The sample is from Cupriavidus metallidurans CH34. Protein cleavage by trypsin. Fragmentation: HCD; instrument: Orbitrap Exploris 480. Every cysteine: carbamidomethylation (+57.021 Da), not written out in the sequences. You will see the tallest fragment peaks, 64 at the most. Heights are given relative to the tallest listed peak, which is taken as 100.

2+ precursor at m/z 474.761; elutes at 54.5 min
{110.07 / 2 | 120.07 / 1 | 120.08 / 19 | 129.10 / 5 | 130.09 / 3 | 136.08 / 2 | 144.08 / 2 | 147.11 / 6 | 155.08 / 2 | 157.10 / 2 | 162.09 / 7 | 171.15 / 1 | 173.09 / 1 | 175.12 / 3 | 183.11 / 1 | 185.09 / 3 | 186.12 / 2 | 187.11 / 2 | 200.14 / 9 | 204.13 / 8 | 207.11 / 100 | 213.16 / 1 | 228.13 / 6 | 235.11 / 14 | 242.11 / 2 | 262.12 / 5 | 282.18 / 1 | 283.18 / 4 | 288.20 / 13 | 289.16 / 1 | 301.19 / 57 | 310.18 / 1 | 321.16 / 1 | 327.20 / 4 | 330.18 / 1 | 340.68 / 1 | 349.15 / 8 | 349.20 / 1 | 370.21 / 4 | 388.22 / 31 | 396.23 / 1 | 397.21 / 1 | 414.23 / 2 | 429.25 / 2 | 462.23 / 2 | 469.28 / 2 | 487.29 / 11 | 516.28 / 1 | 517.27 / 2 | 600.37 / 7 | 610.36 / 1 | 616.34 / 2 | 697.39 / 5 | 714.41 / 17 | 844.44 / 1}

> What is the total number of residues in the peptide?
9 residues in total.

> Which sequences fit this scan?
SFNLVSPGK
How sure: near certain

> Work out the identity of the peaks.
120.08	immonium F
129.10	y1-H2O
130.09	y1-NH3
147.11	y1
155.08	int PG
157.10	int SP-CO
185.09	int SP
186.12	y2-H2O
187.11	y2-NH3
200.14	int NL-CO
204.13	y2
207.11	a2
213.16	int LV
228.13	int NL
235.11	b2
242.11	int SPG
262.12	int FN
283.18	y3-H2O
301.19	y3
321.16	a3
327.20	int NLV
349.15	b3
349.20	y7-NH3++
370.21	y4-H2O
388.22	y4
414.23	int NLVS
462.23	b4
469.28	y5-H2O
487.29	y5
600.37	y6
697.39	y7-NH3
714.41	y7

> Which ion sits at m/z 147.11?
The ion y1 gives the peak at m/z 147.11; it corresponds to the last residue (K), charge 1+.

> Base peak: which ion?
Peak at m/z 207.11, assigned a2: the first 2 residues (SF), charge 1+, minus CO.